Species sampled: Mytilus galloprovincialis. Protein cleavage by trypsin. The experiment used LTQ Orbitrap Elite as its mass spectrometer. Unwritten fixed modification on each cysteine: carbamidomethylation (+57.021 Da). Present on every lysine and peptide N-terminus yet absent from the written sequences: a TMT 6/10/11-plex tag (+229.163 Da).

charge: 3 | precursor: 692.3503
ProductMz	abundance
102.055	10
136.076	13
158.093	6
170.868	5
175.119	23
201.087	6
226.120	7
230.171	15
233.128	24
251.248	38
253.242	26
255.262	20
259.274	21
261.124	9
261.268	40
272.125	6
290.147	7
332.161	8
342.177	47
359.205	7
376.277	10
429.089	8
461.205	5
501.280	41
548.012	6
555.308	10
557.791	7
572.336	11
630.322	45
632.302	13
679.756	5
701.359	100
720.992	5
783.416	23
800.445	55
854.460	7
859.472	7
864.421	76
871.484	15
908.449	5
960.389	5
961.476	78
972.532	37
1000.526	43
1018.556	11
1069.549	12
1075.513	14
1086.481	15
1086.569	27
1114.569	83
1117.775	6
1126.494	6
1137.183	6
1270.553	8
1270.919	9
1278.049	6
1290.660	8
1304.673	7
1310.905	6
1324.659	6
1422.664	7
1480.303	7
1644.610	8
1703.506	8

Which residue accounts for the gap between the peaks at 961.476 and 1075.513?
The gap comes to 114.037. The residue that fits is asparagine (N), residue mass 114.043.

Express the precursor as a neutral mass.
2074.029 Da, obtained as 3 × (m/z − 1.00728).

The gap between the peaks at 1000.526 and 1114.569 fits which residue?
Gap: 114.043 | Match: asparagine (N) | Residue mass: 114.043

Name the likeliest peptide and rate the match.
RADLDAENPYAEAAPSR, 99%

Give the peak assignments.
imm(E) at 102.055; imm(Y) at 136.076; y1-NH3 at 158.093; y1 at 175.119; AE internal at 201.087; whole tag at 230.171; PY-CO internal at 233.128; PY internal at 261.124; AEA internal at 272.125; PYA internal at 332.161; y3-NH3 at 342.177; y3 at 359.205; PYAE internal at 461.205; y5 at 501.280; b3-NH3 at 555.308; b8 2+ at 557.791; b3 at 572.336; y6 at 630.322; y7 at 701.359; b5-NH3 at 783.416; b5 at 800.445; b6-NH3 at 854.460; y8 at 864.421; b6 at 871.484; y9 at 961.476; a7 at 972.532; b7 at 1000.526; y10 at 1075.513; a8 at 1086.569; b8 at 1114.569